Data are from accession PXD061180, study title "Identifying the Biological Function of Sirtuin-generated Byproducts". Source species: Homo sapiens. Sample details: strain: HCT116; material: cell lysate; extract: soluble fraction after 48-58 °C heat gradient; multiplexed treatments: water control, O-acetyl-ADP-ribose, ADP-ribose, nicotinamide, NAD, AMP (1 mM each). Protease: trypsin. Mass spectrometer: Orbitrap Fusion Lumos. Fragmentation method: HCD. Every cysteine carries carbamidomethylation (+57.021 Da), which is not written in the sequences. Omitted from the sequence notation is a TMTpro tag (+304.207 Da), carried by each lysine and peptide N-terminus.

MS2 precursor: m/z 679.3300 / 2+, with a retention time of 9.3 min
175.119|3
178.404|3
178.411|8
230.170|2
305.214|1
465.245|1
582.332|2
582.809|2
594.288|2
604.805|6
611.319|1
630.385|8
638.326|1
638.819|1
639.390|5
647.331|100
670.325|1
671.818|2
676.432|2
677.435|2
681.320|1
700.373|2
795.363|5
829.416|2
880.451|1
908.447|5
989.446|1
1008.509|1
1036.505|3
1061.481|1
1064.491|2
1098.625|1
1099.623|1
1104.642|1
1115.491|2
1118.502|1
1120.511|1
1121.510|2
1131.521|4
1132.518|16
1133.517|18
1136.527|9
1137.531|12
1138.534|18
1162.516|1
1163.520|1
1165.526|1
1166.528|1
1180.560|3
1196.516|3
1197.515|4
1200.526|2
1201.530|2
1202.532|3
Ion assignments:
  175.119 y1
  465.245 b1
  594.288 b2
  681.320 b3
  795.363 b4
  908.447 b5
  1036.505 b6
  700.373 y6-CH4SO
  829.416 y7-CH4SO
  1165.526 b7-H2O
  880.451 a5
  1008.509 a6
  647.331 p-CH4SO 2+
  670.325 p-H2O 2+
  305.214 whole tag
  1166.528 b7-H2O iso1
Suggested sequence: CESNLQM[Oxidation]R - fairly high
PTMs: oxidation on M7 | Elemental formula: C47[13C]7H93N15[15N]2O19S2 | Share of listed intensity explained: 46% | Bonds covered: 7 of 7 | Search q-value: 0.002 | Protein's organism: Homo sapiens | Observed mass: 1356.645 Da | Residues the ladder does not order: none